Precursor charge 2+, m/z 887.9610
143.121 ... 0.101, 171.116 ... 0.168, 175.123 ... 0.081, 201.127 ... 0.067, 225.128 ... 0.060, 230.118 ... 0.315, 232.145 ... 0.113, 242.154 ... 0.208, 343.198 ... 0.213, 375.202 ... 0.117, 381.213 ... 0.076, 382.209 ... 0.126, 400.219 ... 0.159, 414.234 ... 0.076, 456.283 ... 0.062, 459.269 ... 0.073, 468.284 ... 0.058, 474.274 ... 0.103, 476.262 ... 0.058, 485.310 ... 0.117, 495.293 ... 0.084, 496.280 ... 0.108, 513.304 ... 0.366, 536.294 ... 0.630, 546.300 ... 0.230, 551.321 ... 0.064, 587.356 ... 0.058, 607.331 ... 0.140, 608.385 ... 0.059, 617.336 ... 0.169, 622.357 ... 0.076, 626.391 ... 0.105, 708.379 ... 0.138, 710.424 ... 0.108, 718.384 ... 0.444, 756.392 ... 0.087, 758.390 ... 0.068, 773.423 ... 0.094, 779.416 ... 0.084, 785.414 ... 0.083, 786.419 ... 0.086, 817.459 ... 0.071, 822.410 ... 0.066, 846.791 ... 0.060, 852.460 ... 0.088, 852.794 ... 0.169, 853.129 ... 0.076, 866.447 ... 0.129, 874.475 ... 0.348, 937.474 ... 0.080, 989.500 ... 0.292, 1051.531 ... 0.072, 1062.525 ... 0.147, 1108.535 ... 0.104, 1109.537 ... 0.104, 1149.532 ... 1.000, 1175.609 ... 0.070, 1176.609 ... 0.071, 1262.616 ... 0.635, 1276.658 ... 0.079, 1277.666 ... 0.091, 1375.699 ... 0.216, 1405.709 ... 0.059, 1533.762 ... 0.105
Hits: {"AVTQLIC(cam)DGVTASNLGR": 0.99}
Modifications: carbamidomethylation on C7
Theoretical neutral mass: 1773.9043 Da
Bonds covered: 10 of 16
Assignments:
459.269	y4
546.300	y5
617.336	y6
718.384	y7
817.459	y8
874.475	y9
989.500	y10
1149.532	y11
1262.616	y12
1375.699	y13
400.219	b4
513.304	b5
626.391	b6
786.419	b7
382.209	b4-H2O
495.293	b5-H2O
496.280	b5-NH3
485.310	a5
343.198	internal TQL
456.283	internal TQLI

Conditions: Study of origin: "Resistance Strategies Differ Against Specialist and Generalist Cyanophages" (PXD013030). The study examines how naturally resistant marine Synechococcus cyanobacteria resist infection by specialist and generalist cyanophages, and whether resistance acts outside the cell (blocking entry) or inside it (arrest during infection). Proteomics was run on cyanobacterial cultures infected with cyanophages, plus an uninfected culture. Recorded for this sample: organism: Synechococcus; treatment: cyanophage infection. Proteins were digested with trypsin. Setup: Q Exactive, HCD.